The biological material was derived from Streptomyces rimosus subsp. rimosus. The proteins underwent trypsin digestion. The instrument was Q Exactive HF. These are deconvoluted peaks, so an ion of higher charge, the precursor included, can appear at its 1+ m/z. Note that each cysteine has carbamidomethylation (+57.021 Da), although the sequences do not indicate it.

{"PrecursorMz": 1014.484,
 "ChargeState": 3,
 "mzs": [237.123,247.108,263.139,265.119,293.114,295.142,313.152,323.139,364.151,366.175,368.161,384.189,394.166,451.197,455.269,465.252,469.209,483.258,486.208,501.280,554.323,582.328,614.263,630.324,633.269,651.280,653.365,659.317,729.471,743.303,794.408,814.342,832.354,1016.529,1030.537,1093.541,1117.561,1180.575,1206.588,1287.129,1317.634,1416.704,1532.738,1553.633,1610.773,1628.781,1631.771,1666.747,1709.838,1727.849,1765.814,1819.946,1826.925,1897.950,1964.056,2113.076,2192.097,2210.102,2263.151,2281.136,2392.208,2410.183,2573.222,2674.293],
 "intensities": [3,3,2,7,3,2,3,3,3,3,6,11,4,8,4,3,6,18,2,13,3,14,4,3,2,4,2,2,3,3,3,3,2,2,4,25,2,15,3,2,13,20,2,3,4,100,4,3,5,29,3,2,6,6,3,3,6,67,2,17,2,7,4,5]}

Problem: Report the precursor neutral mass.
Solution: Mass (neutral) 3040.430 Da, computed as (m/z − 1.00728) × 3.

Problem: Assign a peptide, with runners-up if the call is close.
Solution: {"GFYTYEAPGSAAVVPDVHSPAGTHEPTAGR": 0.99}

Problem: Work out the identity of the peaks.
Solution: y16 at 1628.781 | y23 at 2210.102 | y17 at 1727.849 | y11 at 1093.541 | y14 at 1416.704 | internal PGSAAV at 483.258 | y24 at 2281.136 | y12 at 1180.575 | y13 at 1317.634 | y5 at 501.280 | internal PGSAA at 384.189 | b4-H2O at 451.197 | y25 at 2410.183 | internal YT at 265.119 | y18 at 1826.925 | b3 at 368.161 | y19 at 1897.950 | y23-H2O at 2192.097 | b4 at 469.209 | y17-H2O at 1709.838 | y27 at 2674.293 | y16-H2O at 1610.773 | b5-H2O at 614.263 | internal YT-CO at 237.123 | b7-H2O at 814.342 | internal APGS at 313.152 | internal YE at 293.114 | internal YT-H2O at 247.108 | b6-H2O at 743.303 | internal YEA at 364.151 | y6 at 630.324 | y26++ at 1287.129 | b7 at 832.354 | y13++ at 659.317

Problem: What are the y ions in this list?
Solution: y5, y6, y11, y12, y13, y14, y16, y17, y18, y19, y23, y24, y25, y26 and y27.

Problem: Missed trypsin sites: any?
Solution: The peptide contains none.